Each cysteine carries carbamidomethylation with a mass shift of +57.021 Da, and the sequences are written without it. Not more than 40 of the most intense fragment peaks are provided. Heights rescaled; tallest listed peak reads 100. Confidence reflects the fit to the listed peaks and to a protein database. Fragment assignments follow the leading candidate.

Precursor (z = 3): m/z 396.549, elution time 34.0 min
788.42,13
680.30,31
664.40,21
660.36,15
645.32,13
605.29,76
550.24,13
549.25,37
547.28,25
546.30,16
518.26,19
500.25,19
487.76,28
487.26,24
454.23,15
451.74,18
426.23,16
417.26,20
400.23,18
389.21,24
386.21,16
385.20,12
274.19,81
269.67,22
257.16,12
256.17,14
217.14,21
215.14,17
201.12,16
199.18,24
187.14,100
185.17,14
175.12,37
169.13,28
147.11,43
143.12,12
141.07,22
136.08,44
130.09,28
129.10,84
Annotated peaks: [(147.11, "y_1 +K"), (547.28, "y_4 +EDR"), (660.36, "y_5 +L"), (788.42, "y_6 +Q"), (451.74, "y_7^2 +N"), (487.26, "y_8^2 +A"), (215.14, "b_2 +TL"), (129.10, "y_1-H2O"), (130.09, "y_1-NH3"), (400.23, "y_3-H2O"), (386.21, "y_6-NH3^2"), (187.14, "a_2"), (487.76, "y_8^2 M+1")]
Hits:
* TLANQLEDRK (0.99)
Theoretical neutral mass: 1186.6306 Da | Bond coverage: 6 of 9 | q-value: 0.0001 | Order not fixed by the main ion series: T1-L2, E7-R9

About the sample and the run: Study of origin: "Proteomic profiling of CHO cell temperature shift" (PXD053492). Organism(s): Cricetulus griseus. Sample conditions: strain: CHO-K1 (monoclonal antibody producing); material: cells; medium: SFM-II; treatment: 37 °C (no shift). Proteolysis was carried out with trypsin. The spectra come from Orbitrap Eclipse, and fragmentation was by HCD.